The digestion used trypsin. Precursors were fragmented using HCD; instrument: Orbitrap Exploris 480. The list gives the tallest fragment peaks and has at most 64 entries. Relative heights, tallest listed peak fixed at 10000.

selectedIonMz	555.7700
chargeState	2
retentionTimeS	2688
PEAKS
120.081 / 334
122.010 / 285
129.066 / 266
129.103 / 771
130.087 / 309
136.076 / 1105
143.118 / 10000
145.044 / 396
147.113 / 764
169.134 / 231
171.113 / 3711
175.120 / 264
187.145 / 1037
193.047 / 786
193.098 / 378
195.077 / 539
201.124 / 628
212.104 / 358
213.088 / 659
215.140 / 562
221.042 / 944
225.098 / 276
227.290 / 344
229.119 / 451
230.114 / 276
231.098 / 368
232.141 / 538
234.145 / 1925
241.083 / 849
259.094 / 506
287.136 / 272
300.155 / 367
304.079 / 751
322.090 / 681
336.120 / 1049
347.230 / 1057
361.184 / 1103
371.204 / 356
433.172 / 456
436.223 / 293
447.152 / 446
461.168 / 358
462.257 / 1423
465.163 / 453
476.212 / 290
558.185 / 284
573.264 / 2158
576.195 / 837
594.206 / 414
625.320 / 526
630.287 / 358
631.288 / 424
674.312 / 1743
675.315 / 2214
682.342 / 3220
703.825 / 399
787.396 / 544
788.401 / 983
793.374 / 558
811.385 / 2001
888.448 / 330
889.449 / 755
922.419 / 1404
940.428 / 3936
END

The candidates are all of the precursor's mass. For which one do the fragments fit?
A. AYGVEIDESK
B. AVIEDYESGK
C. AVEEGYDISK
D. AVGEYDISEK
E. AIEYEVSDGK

C fits best.

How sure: 99%
Peaks accounted for: y1 (147.11); y2 (234.15); y3 (347.23); y4 (462.26); y5 (625.32); y6 (682.34); y7 (811.39); y8 (940.43); b2 (171.11); b3 (300.16); y1-H2O (129.10); y1-NH3 (130.09); y7-H2O (793.37); y8-H2O (922.42); a2 (143.12); int(IS) (201.12); int(VE) (229.12); int(EE-CO) (231.10); int(EE-H2O) (241.08); int(EE) (259.09); int(GYD) (336.12); int(EGYD) (465.16); immonium Y (136.08)